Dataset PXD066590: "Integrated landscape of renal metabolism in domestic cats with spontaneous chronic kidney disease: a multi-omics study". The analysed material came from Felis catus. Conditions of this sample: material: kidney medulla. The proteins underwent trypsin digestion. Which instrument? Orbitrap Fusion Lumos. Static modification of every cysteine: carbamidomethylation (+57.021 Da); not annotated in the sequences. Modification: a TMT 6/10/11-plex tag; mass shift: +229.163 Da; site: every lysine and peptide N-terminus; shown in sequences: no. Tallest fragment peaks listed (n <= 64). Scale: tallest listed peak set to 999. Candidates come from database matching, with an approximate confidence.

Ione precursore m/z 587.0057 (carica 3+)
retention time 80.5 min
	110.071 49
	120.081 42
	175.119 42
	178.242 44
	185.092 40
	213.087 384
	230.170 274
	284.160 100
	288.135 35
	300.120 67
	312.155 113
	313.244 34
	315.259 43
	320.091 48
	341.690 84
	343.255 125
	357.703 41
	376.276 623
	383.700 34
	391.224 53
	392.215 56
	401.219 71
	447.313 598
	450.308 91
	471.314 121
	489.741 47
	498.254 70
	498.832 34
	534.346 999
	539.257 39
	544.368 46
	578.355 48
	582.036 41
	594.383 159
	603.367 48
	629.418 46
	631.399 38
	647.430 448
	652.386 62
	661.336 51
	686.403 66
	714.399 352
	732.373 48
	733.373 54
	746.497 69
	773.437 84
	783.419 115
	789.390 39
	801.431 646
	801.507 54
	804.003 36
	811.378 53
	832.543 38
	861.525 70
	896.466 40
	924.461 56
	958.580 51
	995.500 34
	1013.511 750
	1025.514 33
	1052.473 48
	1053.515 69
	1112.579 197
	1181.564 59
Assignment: LQDQSPDVLSAK, probability 99%
Modifications: only the fixed ones; Chemical formula: C71[13C]8H133N17[15N]2O25; Precursor error: +1.3 ppm; Share of listed intensity explained: 75%; Bonds covered: 10 of 11; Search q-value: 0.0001; Neutral mass: 1757.995 Da; Residues whose order the peaks leave open: D3-Q4
Peak annotations: {"y1": 376.276, "y2": 447.313, "y3": 534.346, "y4": 647.430, "y5": 746.497, "y6": 861.525, "y7": 958.580, "b1": 343.255, "b2": 471.314, "b4": 714.399, "b5": 801.431, "b7": 1013.511, "b8": 1112.579, "y4-18": 629.418, "b5-18": 783.419, "b7-18": 995.500, "a1": 315.259, "a4": 686.403, "a5": 773.437, "internal-SP": 185.092, "internal-PD": 213.087, "internal-SPD": 300.120, "internal-PDV": 312.155, "intact tag": 230.170}